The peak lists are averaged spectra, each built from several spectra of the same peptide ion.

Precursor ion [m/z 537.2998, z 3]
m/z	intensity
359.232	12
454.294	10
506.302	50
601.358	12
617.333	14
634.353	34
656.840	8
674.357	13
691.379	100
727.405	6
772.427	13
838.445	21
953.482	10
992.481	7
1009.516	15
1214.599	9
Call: IAIVGFGNFGQFLAR
Assignment confidence: confident
Other candidates: none in contention
Mods: none
Elemental formula: C77H116N20O18
Monoisotopic mass: 1608.8776 Da
Matched intensity: 92%
Cleavages seen: 8 of 14
Stretches of unproven order: I1-I3, V4-G5, G7-N8, L13-R15
Assignments: 359.232 y(3); 506.302 y(4); 634.353 y(5); 691.379 y(6); 838.445 y(7); 1009.516 y(9); 656.840 y(12)²⁺; 454.294 b(5); 601.358 b(6); 772.427 b(8); 617.333 y(5)-NH3; 674.357 y(6)-NH3; 992.481 y(9)-NH3

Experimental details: The sample under study is from Zea mays. Fragmentation | CID.